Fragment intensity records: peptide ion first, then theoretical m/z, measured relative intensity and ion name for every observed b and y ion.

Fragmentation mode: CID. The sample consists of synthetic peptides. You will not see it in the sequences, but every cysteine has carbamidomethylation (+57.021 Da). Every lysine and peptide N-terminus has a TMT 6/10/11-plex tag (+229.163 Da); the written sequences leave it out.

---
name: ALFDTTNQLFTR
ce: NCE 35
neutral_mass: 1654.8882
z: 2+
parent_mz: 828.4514
ms2:
- mz: 276.167
  intensity: 10
  ion: "y2"
- mz: 301.207
  intensity: 180
  ion: "b1"
- mz: 414.291
  intensity: 220
  ion: "b2"
- mz: 423.235
  intensity: 40
  ion: "y3"
- mz: 536.319
  intensity: 40
  ion: "y4"
- mz: 561.360
  intensity: 180
  ion: "b3"
- mz: 664.378
  intensity: 50
  ion: "y5"
- mz: 676.387
  intensity: 1000
  ion: "b4"
- mz: 678.351
  intensity: 50
  ion: "y11++"
- mz: 777.434
  intensity: 80
  ion: "b5"
- mz: 778.421
  intensity: 90
  ion: "y6"
- mz: 878.482
  intensity: 60
  ion: "b6"
- mz: 879.468
  intensity: 90
  ion: "y7"
- mz: 980.516
  intensity: 890
  ion: "y8"
- mz: 992.525
  intensity: 40
  ion: "b7"
- mz: 1095.543
  intensity: 200
  ion: "y9"
- mz: 1120.584
  intensity: 110
  ion: "b8"
- mz: 1233.668
  intensity: 110
  ion: "b9"
- mz: 1242.611
  intensity: 290
  ion: "y10"
- mz: 1355.695
  intensity: 210
  ion: "y11"
- mz: 1380.736
  intensity: 40
  ion: "b10"
- mz: 1481.784
  intensity: 60
  ion: "b11"

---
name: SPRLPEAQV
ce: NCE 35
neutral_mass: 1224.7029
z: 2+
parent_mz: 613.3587
ms2:
- mz: 246.145
  intensity: 20
  ion: "y2"
- mz: 317.182
  intensity: 210
  ion: "y3"
- mz: 342.224
  intensity: 30
  ion: "b4++"
- mz: 390.750
  intensity: 30
  ion: "b5++"
- mz: 446.225
  intensity: 20
  ion: "y4"
- mz: 455.261
  intensity: 910
  ion: "y8++"
- mz: 490.790
  intensity: 230
  ion: "b7++"
- mz: 543.277
  intensity: 210
  ion: "y5"
- mz: 554.819
  intensity: 1000
  ion: "b8++"
- mz: 570.356
  intensity: 150
  ion: "b3"
- mz: 656.361
  intensity: 90
  ion: "y6"
- mz: 683.440
  intensity: 110
  ion: "b4"
- mz: 812.462
  intensity: 10
  ion: "y7"
- mz: 909.515
  intensity: 550
  ion: "y8"
- mz: 980.573
  intensity: 140
  ion: "b7"
- mz: 1108.631
  intensity: 30
  ion: "b8"

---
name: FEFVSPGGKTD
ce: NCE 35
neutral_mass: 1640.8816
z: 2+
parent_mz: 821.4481
ms2:
- mz: 377.239
  intensity: 74
  ion: "b1"
- mz: 506.281
  intensity: 370
  ion: "b2"
- mz: 592.350
  intensity: 74
  ion: "y3"
- mz: 633.332
  intensity: 37
  ion: "y10++"
- mz: 649.372
  intensity: 111
  ion: "y4"
- mz: 653.350
  intensity: 463
  ion: "b3"
- mz: 704.405
  intensity: 222
  ion: "b9++"
- mz: 706.393
  intensity: 278
  ion: "y5"
- mz: 752.418
  intensity: 556
  ion: "b4"
- mz: 754.929
  intensity: 1000
  ion: "b10++"
- mz: 803.446
  intensity: 907
  ion: "y6"
- mz: 839.450
  intensity: 407
  ion: "b5"
- mz: 890.478
  intensity: 556
  ion: "y7"
- mz: 936.503
  intensity: 19
  ion: "b6"
- mz: 989.547
  intensity: 241
  ion: "y8"
- mz: 993.524
  intensity: 37
  ion: "b7"
- mz: 1050.546
  intensity: 37
  ion: "b8"
- mz: 1136.615
  intensity: 278
  ion: "y9"
- mz: 1265.657
  intensity: 111
  ion: "y10"